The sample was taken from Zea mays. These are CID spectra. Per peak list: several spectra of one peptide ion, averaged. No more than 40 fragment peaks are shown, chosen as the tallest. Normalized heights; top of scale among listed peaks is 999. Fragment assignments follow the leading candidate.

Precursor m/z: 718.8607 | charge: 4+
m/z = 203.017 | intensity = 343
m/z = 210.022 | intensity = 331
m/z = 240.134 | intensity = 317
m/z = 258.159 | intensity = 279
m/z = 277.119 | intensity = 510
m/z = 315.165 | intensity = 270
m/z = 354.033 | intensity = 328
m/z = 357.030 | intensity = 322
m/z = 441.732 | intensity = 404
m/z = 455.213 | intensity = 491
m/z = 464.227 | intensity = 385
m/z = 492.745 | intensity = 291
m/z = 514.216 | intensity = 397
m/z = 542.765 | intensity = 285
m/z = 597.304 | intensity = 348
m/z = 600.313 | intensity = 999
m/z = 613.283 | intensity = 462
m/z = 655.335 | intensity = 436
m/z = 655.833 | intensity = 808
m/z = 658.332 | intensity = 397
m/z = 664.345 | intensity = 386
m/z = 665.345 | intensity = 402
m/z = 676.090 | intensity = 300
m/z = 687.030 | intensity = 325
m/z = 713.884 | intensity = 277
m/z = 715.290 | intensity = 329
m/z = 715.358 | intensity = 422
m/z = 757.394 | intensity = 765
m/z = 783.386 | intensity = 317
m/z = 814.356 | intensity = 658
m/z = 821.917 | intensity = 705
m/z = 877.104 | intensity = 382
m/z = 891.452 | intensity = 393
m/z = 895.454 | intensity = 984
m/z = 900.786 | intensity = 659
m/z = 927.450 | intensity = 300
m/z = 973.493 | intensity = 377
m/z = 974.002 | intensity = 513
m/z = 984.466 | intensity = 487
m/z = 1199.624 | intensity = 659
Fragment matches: y(12) 1199.624, y(12)++ 600.313, y(13)++ +Q 664.345, y(14)++ +V 713.884, y(15)++ +S 757.394, y(16)++ +E 821.917, y(17)++ +F 895.454, y(17)+++ 597.304, y(19)++ +GV 973.493, y(20)+++ +I 687.030, b(7) 715.290, b(8) +V 814.356, b(9) +I 927.450, b(10) +G 984.466, y(13)-H2O++ 655.335, y(13)-NH3++ 655.833, int(FE) 277.119, int(SVQ) 315.165, int(PETGE) 514.216, int(PETGEV) 613.283, y(19)++ 13C 974.002
Leading candidate: SNPETGEVIGVFESVQPSDTDLGAKAPK [high]
Calculated mass: 2871.4138 Da; Residues whose order the peaks leave open: S1-E7, P17-K28